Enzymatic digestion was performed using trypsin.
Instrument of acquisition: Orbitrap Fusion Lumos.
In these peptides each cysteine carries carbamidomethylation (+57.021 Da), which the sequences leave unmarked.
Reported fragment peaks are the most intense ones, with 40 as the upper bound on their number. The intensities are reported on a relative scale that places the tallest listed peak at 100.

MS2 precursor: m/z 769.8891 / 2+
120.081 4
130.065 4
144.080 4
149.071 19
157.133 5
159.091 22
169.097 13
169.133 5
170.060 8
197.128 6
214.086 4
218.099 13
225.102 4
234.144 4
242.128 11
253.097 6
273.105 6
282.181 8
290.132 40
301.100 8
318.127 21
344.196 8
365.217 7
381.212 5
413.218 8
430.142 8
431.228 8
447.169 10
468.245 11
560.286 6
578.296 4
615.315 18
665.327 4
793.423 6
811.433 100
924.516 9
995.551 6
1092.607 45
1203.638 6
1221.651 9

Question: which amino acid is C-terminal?
Lysine (K).

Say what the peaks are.
* 234.144 = y2
* 381.212 = y3
* 468.245 = y4
* 615.315 = y5
* 811.433 = y7
* 924.516 = y8
* 995.551 = y9
* 1092.607 = y10
* 1221.651 = y11
* 318.127 = b2
* 447.169 = b3
* 793.423 = y7-H2O
* 1203.638 = y11-H2O
* 290.132 = a2
* 169.097 = internal-PA
* 169.133 = internal-PV-CO
* 197.128 = internal-PV
* 282.181 = internal-PAI
* 344.196 = internal-PVF
* 431.228 = internal-PVFS
* 578.296 = internal-PVFSF
* 665.327 = internal-PVFSFS
* 120.081 = imm F
* 159.091 = imm W

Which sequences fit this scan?
1) WMEPAIPVFSFSK | secure, 99%

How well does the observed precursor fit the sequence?
By calculation the m/z is 769.8892, which means an error of -0.2 ppm.